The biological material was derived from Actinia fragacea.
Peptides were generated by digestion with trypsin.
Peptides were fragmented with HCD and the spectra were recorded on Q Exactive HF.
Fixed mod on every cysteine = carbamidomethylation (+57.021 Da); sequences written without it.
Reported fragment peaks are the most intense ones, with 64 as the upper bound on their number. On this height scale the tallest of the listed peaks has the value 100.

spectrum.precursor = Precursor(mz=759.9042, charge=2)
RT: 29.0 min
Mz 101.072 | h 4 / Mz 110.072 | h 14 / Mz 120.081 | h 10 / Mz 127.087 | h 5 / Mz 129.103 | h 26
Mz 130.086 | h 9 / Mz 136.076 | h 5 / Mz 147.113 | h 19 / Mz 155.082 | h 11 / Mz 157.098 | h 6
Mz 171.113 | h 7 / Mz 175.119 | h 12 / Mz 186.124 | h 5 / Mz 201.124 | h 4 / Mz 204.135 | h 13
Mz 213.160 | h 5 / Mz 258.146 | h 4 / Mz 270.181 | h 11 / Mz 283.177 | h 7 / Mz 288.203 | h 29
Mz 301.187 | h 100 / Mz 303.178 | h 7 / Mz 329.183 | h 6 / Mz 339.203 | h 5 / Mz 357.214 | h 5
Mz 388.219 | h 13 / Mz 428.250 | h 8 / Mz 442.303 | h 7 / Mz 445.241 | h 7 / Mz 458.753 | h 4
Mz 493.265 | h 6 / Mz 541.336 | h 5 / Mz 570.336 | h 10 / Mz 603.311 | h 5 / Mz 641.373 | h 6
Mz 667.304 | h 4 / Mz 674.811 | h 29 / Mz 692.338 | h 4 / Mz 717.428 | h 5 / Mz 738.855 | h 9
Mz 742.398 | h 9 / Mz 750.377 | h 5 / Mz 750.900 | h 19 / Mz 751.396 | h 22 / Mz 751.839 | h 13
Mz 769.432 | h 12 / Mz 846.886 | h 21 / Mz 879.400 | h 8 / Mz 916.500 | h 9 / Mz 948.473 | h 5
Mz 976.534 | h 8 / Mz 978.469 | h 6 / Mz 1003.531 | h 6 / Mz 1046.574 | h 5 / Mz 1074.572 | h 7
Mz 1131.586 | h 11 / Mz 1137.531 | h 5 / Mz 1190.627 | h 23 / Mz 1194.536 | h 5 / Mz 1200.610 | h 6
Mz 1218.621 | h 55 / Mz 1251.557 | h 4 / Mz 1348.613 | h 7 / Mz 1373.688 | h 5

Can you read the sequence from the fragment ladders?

The precursor sits at m/z 759.9042 with charge 2+, so the neutral mass is 1517.794 Da.

Here is the y series, read from the C-terminus and starting from water plus a proton (19.018):
y1 147.113: +128.095 = K
y2 204.135: +57.022 = G
y3 301.187: +97.052 = P
y4 388.219: +87.032 = S
y5 445.241: +57.022 = G
y7 603.311: +158.070 = perhaps A + S, or G + T (order unknown)
y8 750.377: +147.066 = F
Last y ion to whole peptide (MH+): 768.42 = a gap (residues unknown)

Here is the b series, read from the N-terminus and starting from a proton (1.007):
b ion 570.336: +569.329 = a gap (residues unknown)
b ion 641.373: +71.037 = A
b ion 769.432: +128.059 = Q
b ion 916.500: +147.068 = F
b ion 1003.531: +87.031 = S
b ion 1074.572: +71.041 = A
b ion 1131.586: +57.014 = G
b ion 1218.621: +87.035 = S
Last b -> MH+ - H2O (whole peptide): 282.17 = a gap (residues unknown)

These steps get as far as {569.329}AQFSAGSPGK, leaving the gaps open.

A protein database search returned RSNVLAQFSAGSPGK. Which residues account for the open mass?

RSNVL weighs 569.329, for the gap of 569.329.
Peptide mass: 1517.795 Da (calculated).

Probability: 99%
Labelled peaks: imm. Q = 101.072; imm. F = 120.081; internal PG-CO = 127.087; y1-H2O+ = 129.103; y1-NH3+ = 130.086; y1+ = 147.113; internal PG = 155.082; y2-H2O+ = 186.124; y2+ = 204.135; internal VL = 213.160; y3-H2O+ = 283.177; y3+ = 301.187; y4+ = 388.219; y5+ = 445.241; b8++ = 458.753; b9-H2O++ = 493.265; b5+ = 570.336; y7+ = 603.311; b6+ = 641.373; y8+ = 750.377; precursor-H2O++ = 750.900; precursor-NH3++ = 751.396; b7+ = 769.432; b8+ = 916.500; b9+ = 1003.531; a10+ = 1046.574; b10+ = 1074.572; b11+ = 1131.586; a12+ = 1190.627; b12-H2O+ = 1200.610; b12+ = 1218.621